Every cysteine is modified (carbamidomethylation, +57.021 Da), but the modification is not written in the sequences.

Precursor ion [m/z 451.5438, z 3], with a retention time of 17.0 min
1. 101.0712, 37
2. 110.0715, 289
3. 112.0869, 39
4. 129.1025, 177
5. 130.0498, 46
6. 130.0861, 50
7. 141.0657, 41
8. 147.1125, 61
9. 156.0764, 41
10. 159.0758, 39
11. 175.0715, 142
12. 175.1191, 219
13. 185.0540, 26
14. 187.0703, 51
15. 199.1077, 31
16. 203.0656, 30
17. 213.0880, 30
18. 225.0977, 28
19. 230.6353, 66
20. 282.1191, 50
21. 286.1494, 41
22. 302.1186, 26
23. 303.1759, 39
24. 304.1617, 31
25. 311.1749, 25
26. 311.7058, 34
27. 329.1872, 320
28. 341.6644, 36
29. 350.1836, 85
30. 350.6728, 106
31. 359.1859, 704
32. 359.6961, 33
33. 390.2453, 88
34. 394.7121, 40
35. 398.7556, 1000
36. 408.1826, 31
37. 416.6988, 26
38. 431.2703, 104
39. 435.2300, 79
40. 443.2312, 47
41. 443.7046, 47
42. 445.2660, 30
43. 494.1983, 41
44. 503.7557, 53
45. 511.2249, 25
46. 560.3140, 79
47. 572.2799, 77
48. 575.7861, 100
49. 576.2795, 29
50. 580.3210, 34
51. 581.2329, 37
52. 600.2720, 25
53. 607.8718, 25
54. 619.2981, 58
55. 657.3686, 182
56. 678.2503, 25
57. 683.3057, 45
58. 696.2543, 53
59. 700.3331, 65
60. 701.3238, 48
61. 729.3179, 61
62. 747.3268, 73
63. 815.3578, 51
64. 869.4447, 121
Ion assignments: y1 at 175.1191, y2 at 303.1759, y3 at 431.2703, y4 at 560.3140, y5 at 657.3686, y5²⁺ at 329.1872, y7 at 869.4447, y7²⁺ at 435.2300, y8²⁺ at 503.7557, y10²⁺ at 575.7861, y11²⁺ at 619.2981, b2 at 203.0656, b6 at 581.2329, b7 at 696.2543, y2-NH3 at 286.1494, b2-H2O at 185.0540, b6-H2O²⁺ at 282.1191, b7-H2O at 678.2503, a2 at 175.0715, imm(Q) at 101.0712, imm(H) at 110.0715, imm(R-NH3) at 112.0869
Sequences that fit:
* DSGSHPDPEKQR | confident
Mods: none
Monoisotopic mass: 1351.6117 Da
Precursor error: -1.5 ppm
Matched intensity: 37%
Bonds covered: 10 of 11
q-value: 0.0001
Precursor neutral mass: 1351.610 Da
Stretches of unproven order: G3-S4

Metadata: Sample organism: Mus musculus. Experimental condition: genotype: wild type; material: intestine; extract: integral membrane fraction (carbonate-extracted); time: adult. Peptides were produced with trypsin as the protease.